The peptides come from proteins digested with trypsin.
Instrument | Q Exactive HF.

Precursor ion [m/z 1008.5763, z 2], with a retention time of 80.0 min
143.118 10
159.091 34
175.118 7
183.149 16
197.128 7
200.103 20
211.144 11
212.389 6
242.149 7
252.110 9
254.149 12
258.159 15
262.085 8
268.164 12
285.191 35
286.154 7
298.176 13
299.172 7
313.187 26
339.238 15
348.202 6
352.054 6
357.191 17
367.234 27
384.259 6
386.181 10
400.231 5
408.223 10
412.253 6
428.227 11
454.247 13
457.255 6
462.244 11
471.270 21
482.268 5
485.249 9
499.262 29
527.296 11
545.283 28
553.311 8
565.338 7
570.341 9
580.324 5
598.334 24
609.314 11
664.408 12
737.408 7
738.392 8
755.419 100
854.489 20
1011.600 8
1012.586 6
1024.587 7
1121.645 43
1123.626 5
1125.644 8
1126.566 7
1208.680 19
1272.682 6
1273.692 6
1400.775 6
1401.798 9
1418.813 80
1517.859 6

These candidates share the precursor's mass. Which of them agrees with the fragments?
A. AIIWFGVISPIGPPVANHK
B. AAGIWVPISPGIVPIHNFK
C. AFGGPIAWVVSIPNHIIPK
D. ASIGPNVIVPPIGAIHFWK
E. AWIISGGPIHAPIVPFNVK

AAGIWVPISPGIVPIHNFK, option B. Matched b and y ion counts: 0 for A, 12 for B, 0 for C, 0 for D and 2 for E.

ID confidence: 99%
Peak annotations: 159.09 imm W, 183.15 internal PI-CO, 197.13 internal VP, 200.10 b3, 211.14 internal PI, 242.15 internal AGI, 252.11 internal HN, 258.16 internal WV-CO, 268.16 internal PGI, 285.19 a4, 286.15 internal WV, 298.18 internal PIS, 313.19 b4, 348.20 internal PIH, 357.19 internal GIW, 367.23 internal PGIV, 408.22 y3, 428.23 internal AGIW, 462.24 internal PIHN, 471.27 a5, 499.26 b5, 545.28 y4, 565.34 internal PISPGI, 570.34 a6, 580.32 b6-H2O, 598.33 b6, 609.31 internal PIHNF, 738.39 y6-NH3, 755.42 y6, 854.49 y7, 1024.59 y9, 1121.65 y10, 1208.68 y11, 1401.80 y13-NH3, 1418.81 y13